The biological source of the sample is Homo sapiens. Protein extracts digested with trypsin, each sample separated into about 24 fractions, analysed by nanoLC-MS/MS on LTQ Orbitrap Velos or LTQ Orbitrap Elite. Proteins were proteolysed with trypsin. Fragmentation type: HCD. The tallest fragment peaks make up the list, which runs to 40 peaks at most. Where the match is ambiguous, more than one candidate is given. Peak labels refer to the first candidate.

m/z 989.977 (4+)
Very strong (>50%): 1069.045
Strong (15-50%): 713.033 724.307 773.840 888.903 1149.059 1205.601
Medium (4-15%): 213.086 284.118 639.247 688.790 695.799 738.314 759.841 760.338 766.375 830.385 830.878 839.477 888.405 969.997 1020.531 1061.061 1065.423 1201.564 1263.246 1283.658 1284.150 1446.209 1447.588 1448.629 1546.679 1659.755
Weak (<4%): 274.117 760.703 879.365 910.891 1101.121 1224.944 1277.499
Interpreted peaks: 969.997 y16 2+ | 1020.531 y17 2+ +T | 1069.045 y18 2+ +P | 713.033 y18 3+ | 1149.059 y19 2+ +C[Carbamidomethyl] | 766.375 y19 3+ | 1205.601 y20 2+ +L | 1283.658 y22 2+ +GV | 1446.209 y25 2+ +PDL | 284.118 b3 +APD | 879.365 b9 | 1065.423 b11 +AD | 1277.499 b13 +PD | 639.247 b13 2+ | 695.799 b14 2+ +L | 724.307 b15 2+ +G | 1546.679 b16 +V | 773.840 b16 2+ | 1659.755 b17 +L | 830.385 b17 2+ | 213.086 PD internal | 274.117 C[Carbamidomethyl]L internal | 1284.150 y22 2+ iso1
Interpretation: APDAGGC[Carbamidomethyl]LHADPDLGVLC[Carbamidomethyl]PTGC[Carbamidomethyl]QLQEALLQQERPIR with an M+1 precursor [strong]
Bonds covered: 11 of 35
Protein: Fibrinogen beta chain (FGB, P02675)
Protein positions: 89-124
Neutral mass: 3955.879 Da (M+1 peak)
Residues the ladder does not order: A1-D3, A4-H9, A10-D11, P12-D13, G21-R36